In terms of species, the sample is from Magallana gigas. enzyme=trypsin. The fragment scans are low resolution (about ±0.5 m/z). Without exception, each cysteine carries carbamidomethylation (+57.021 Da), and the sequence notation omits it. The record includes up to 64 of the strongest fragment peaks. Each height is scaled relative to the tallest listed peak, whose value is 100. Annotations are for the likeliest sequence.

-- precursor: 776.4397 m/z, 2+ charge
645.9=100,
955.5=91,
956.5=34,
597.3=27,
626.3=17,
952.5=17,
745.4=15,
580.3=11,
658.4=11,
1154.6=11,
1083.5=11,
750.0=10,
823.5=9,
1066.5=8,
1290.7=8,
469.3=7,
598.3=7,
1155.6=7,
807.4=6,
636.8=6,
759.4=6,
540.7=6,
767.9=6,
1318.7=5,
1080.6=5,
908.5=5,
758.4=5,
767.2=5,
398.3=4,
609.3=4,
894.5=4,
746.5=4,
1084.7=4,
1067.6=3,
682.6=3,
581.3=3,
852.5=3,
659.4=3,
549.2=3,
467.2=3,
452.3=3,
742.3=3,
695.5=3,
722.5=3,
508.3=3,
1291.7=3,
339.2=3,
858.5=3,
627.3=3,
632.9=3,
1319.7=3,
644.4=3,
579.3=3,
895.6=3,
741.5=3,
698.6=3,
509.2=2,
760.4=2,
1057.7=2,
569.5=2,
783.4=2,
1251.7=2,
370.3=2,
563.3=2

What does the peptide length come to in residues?
15 residues.

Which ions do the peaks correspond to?
658.4 y6 | 745.4 y7 +S | 858.5 y8 +I | 955.5 y9 +P | 1083.5 y10 +Q | 1154.6 y11 +A | 398.3 b4 | 469.3 b5 +A | 597.3 b6 +Q | 807.4 b8 +PI | 894.5 b9 +S | 1318.7 b13 | 1066.5 y10-NH3 | 452.3 b5-NH3 | 579.3 b6-H2O | 580.3 b6-NH3 | 1290.7 a13 | 581.3 b6-NH3 13C | 598.3 b6 13C | 659.4 y6 13C | 746.5 y7 13C | 895.6 b9 13C | 956.5 y9 13C | 1067.6 y10-NH3 13C | 1084.7 y10 13C | 1155.6 y11 13C | 1319.7 b13 13C

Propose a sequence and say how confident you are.
VGLQAQPISPDLVSK [0.99]